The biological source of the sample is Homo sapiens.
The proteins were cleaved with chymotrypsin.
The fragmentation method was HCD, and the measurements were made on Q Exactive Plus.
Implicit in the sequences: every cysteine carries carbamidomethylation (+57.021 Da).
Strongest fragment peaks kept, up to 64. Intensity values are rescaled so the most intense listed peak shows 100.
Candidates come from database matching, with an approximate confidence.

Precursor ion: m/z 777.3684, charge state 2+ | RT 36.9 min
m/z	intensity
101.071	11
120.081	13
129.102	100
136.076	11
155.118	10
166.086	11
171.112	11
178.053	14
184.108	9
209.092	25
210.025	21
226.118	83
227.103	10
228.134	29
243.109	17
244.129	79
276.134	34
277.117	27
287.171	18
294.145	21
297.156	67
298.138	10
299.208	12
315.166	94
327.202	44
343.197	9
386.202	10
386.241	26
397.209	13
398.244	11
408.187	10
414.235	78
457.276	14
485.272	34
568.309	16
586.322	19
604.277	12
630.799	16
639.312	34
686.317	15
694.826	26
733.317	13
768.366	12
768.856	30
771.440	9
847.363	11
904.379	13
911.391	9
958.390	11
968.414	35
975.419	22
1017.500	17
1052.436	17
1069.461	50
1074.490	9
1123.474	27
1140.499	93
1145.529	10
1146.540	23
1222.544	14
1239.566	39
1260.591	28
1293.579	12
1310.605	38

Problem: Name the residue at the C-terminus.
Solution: Phenylalanine (F).

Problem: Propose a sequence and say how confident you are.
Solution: DKAVATGKMDENQF - high, 99%

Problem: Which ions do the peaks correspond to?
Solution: 101.07 (imm(Q)) | 120.08 (imm(F)) | 166.09 (y(1)) | 171.11 (internal-AV) | 226.12 (b(2)-H2O) | 227.10 (b(2)-NH3) | 243.11 (internal-NQ) | 244.13 (b(2)) | 276.13 (y(2)-H2O) | 277.12 (y(2)-NH3) | 287.17 (a(3)) | 294.15 (y(2)) | 297.16 (b(3)-H2O) | 298.14 (b(3)-NH3) | 299.21 (internal-KAV) | 315.17 (b(3)) | 343.20 (internal-AVAT) | 386.24 (a(4)) | 397.21 (b(4)-NH3) | 408.19 (y(3)) | 414.24 (b(4)) | 457.28 (a(5)) | 485.27 (b(5)) | 568.31 (b(6)-H2O) | 586.32 (b(6)) | 630.80 (b(12)++) | 686.32 (b(13)-NH3++) | 694.83 (b(13)++) | 768.37 (prec-H2O++) | 768.86 (prec-NH3++) | 771.44 (b(8)) | 911.39 (y(7)) | 968.41 (y(8)) | 1017.50 (b(10)) | 1052.44 (y(9)-NH3) | 1069.46 (y(9)) | 1123.47 (y(10)-NH3) | 1140.50 (y(10)) | 1146.54 (b(11)) | 1222.54 (y(11)-NH3) | 1239.57 (y(11)) | 1260.59 (b(12)) | 1293.58 (y(12)-NH3) | 1310.61 (y(12))

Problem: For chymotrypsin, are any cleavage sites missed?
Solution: It has none.